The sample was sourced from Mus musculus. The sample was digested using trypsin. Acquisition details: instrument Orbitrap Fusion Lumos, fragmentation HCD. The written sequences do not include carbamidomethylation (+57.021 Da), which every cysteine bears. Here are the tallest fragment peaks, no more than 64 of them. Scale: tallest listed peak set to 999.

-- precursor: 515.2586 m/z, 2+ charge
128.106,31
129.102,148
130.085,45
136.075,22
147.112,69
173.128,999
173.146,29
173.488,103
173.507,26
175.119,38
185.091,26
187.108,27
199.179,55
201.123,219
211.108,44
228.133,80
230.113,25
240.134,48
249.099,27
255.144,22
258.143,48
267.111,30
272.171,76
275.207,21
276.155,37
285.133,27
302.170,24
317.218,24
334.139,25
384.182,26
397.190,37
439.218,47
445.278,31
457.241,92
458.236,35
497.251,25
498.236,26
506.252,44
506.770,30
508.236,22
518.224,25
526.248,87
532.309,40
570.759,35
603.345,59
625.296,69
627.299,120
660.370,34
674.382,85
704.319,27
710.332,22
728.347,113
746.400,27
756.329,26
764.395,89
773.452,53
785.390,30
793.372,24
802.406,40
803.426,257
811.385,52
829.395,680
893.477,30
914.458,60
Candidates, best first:
* TVTTTSYEK	firm
Modified residues: none
Share of listed intensity explained: 57%
Cleavages seen: 7 of 8
Protein's organism: Mus musculus
Neutral mass: 1028.503 Da
Peaks accounted for: 129.102 [y1-18]; 130.085 [y1-17]; 136.075 [imm(Y)]; 147.112 [y1]; 173.128 [a2]; 201.123 [b2]; 258.143 [y2-18]; 276.155 [y2]; 302.170 [b3]; 439.218 [y3]; 506.252 [precursor-18^2]; 508.236 [y4-18]; 526.248 [y4]; 627.299 [y5]; 710.332 [y6-18]; 728.347 [y6]; 811.385 [y7-18]; 829.395 [y7]
Apparently also in the isolation window: VQEAASQGLK [z=2] - 228.133 [b2]; 317.218 [y3]; 445.278 [y4]; 532.309 [y5]; 603.345 [y6]; 674.382 [y7]; 803.426 [y8]